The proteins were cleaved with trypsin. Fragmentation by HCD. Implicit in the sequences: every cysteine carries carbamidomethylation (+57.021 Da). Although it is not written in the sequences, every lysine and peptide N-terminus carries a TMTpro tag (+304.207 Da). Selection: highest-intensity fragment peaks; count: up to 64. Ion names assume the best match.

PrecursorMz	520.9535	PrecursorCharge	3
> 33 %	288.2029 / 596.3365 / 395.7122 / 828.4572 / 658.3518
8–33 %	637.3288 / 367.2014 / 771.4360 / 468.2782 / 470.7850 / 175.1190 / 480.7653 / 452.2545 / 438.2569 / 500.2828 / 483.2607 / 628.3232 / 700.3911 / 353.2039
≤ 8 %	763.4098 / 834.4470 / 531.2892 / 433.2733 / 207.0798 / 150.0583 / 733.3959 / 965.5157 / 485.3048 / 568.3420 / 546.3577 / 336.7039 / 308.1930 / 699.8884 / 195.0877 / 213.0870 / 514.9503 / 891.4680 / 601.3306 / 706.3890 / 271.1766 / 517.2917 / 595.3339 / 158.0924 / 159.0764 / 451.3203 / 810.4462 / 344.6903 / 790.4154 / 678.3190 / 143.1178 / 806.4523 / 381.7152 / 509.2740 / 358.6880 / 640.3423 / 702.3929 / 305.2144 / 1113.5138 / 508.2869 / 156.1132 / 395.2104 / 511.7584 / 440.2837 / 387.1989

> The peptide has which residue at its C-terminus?
R, arginine.

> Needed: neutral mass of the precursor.
Subtract 1.00728 from the m/z and multiply the result by 3: 1559.839 Da.

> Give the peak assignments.
175.1190 = y_1 +R, 288.2029 = y_2 +L, 500.2828 = y_4 +PD, 601.3306 = y_5 +T, 658.3518 = y_6 +G, 771.4360 = y_7 +L, 828.4572 = y_8 +G, 965.5157 = y_9 +H, 483.2607 = y_9 2+, 468.2782 = b_1 +Y, 596.3365 = b_2 +Q, 733.3959 = b_3 +H, 367.2014 = b_3 2+, 790.4154 = b_4 +G, 395.7122 = b_4 2+, 452.2545 = b_5 2+ +L, 480.7653 = b_6 2+ +G, 531.2892 = b_7 2+ +T, 637.3288 = b_9 2+ +PD, 158.0924 = y_1-NH3, 271.1766 = y_2-NH3, 640.3423 = y_6-H2O, 810.4462 = y_8-H2O, 358.6880 = b_3-NH3 2+, 387.1989 = b_4-NH3 2+, 628.3232 = b_9-H2O 2+, 440.2837 = a_1, 568.3420 = a_2, 514.9503 = p-H2O 3+, 159.0764 = int GT, 195.0877 = int HG, 213.0870 = int PD, 305.2144 = tag ion

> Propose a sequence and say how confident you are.
YQHGLGTPDLR
Chance of being right: 0.99